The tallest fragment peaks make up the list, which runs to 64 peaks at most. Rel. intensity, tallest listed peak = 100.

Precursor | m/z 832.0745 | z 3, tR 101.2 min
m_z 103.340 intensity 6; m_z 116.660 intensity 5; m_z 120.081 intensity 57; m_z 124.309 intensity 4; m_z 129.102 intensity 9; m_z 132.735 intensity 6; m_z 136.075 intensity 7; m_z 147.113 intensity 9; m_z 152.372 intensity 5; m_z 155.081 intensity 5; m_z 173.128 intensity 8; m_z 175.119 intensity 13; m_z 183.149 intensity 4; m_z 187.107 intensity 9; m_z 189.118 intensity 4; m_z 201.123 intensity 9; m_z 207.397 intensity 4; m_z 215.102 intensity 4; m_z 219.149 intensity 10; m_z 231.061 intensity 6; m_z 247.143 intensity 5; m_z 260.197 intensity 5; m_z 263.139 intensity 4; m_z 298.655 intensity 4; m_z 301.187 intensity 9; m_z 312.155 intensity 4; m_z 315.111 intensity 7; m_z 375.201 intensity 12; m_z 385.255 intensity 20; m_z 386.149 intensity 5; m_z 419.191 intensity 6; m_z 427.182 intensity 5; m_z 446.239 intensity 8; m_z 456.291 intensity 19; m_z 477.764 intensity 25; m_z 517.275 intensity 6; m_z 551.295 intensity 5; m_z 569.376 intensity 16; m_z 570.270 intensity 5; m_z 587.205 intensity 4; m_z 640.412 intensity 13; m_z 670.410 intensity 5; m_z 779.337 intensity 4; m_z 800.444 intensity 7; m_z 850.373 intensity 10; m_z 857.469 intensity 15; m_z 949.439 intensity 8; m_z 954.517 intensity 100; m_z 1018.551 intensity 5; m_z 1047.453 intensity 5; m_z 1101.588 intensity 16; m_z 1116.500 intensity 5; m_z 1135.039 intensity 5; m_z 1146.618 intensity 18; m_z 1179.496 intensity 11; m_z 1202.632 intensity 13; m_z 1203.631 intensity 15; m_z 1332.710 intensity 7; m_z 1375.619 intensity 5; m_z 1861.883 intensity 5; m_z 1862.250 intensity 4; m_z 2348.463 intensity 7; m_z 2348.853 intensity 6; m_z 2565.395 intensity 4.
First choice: FVQAADM(ox)AVDDITFPGC(cam)ALAPIR
Certainty: very high, 99%
Modifications: oxidation on M7 and carbamidomethylation on C17; Calculated monoisotopic mass: 2493.2032 Da; Precursor mass error: -0.6 ppm; Backbone bonds with an ion: 18 of 22; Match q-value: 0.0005; Protein match: MAM and LDL-receptor class A domain-containing protein 1 (MALRD1, A0A2B4S394); Species: Stylophora pistillata
Annotated peaks:
m_z 103.340 intensity 6 ion ?; m_z 116.660 intensity 5 ion ?; m_z 120.081 intensity 57 ion imm F; m_z 124.309 intensity 4 ion ?; m_z 129.102 intensity 9 ion ?; m_z 132.735 intensity 6 ion ?; m_z 136.075 intensity 7 ion ?; m_z 147.113 intensity 9 ion ?; m_z 152.372 intensity 5 ion ?; m_z 155.081 intensity 5 ion internal PG; m_z 173.128 intensity 8 ion ?; m_z 175.119 intensity 13 ion y1; m_z 183.149 intensity 4 ion ?; m_z 187.107 intensity 9 ion internal VD-CO; m_z 189.118 intensity 4 ion ?; m_z 201.123 intensity 9 ion ?; m_z 207.397 intensity 4 ion ?; m_z 215.102 intensity 4 ion internal VD; m_z 219.149 intensity 10 ion a2; m_z 231.061 intensity 6 ion internal DD; m_z 247.143 intensity 5 ion b2; m_z 260.197 intensity 5 ion ?; m_z 263.139 intensity 4 ion ?; m_z 298.655 intensity 4 ion ?; m_z 301.187 intensity 9 ion ?; m_z 312.155 intensity 4 ion ?; m_z 315.111 intensity 7 ion internal PGC(cam); m_z 375.201 intensity 12 ion b3; m_z 385.255 intensity 20 ion y3; m_z 386.149 intensity 5 ion internal PGC(cam)A; m_z 419.191 intensity 6 ion ?; m_z 427.182 intensity 5 ion ?; m_z 446.239 intensity 8 ion b4; m_z 456.291 intensity 19 ion y4; m_z 477.764 intensity 25 ion y9^2; m_z 517.275 intensity 6 ion b5; m_z 551.295 intensity 5 ion y10^2; m_z 569.376 intensity 16 ion y5; m_z 570.270 intensity 5 ion internal PGC(cam)ALA; m_z 587.205 intensity 4 ion ?; m_z 640.412 intensity 13 ion y6; m_z 670.410 intensity 5 ion ?; m_z 779.337 intensity 4 ion b7; m_z 800.444 intensity 7 ion y7; m_z 850.373 intensity 10 ion b8; m_z 857.469 intensity 15 ion y8; m_z 949.439 intensity 8 ion b9; m_z 954.517 intensity 100 ion y9; m_z 1018.551 intensity 5 ion ?; m_z 1047.453 intensity 5 ion ?; m_z 1101.588 intensity 16 ion y10; m_z 1116.500 intensity 5 ion ?; m_z 1135.039 intensity 5 ion ?; m_z 1146.618 intensity 18 ion ?; m_z 1179.496 intensity 11 ion b11; m_z 1202.632 intensity 13 ion y11; m_z 1203.631 intensity 15 ion y11+i; m_z 1332.710 intensity 7 ion ?; m_z 1375.619 intensity 5 ion b13-H2O; m_z 1861.883 intensity 5 ion ?; m_z 1862.250 intensity 4 ion ?; m_z 2348.463 intensity 7 ion ?; m_z 2348.853 intensity 6 ion ?; m_z 2565.395 intensity 4 ion ?.

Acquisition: The sample derives from Stylophora pistillata. Experimental condition: material: skeleton (cleaned skeletal powder); treatment: BS3 cross-linking; extract: EDTA-soluble skeletal organic matrix. Digestion was done with trypsin. Instrument = Q Exactive HF.